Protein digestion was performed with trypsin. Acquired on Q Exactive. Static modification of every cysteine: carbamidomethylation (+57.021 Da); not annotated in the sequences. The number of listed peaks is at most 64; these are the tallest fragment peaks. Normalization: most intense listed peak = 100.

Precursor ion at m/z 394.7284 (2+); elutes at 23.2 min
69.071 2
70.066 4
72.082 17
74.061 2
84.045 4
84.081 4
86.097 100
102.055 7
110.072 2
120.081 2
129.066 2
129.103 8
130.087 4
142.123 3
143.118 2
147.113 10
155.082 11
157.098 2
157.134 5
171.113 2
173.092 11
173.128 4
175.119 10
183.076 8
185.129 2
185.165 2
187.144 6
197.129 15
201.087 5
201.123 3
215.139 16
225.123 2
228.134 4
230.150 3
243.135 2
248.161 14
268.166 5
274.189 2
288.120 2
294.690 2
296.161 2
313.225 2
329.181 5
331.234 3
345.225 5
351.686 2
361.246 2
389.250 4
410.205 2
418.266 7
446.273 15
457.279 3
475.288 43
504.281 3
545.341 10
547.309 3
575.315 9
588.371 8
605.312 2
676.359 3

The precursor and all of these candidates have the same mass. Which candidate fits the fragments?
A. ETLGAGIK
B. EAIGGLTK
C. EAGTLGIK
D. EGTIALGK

B

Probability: 99%
Interpreted peaks: immonium T = 74.061 | immonium E-H2O = 84.045 | immonium K-NH3 = 84.081 | immonium L/I = 86.097 | a1+ = 102.055 | y1-H2O+ = 129.103 | y1-NH3+ = 130.087 | int. IG-CO = 143.118 | y1+ = 147.113 | int. AI-CO = 157.134 | int. IG = 171.113 | a2+ = 173.092 | b2-H2O+ = 183.076 | int. AI = 185.129 | int. LT-CO = 187.144 | int. LT-H2O = 197.129 | b2+ = 201.087 | y4-NH3++ = 201.123 | int. LT = 215.139 | int. IGG = 228.134 | y2-H2O+ = 230.150 | y2+ = 248.161 | y6++ = 294.690 | b3-H2O+ = 296.161 | int. GGLT = 329.181 | y3+ = 361.246 | b5-H2O+ = 410.205 | y4+ = 418.266 | y5-H2O+ = 457.279 | y5+ = 475.288 | y6+ = 588.371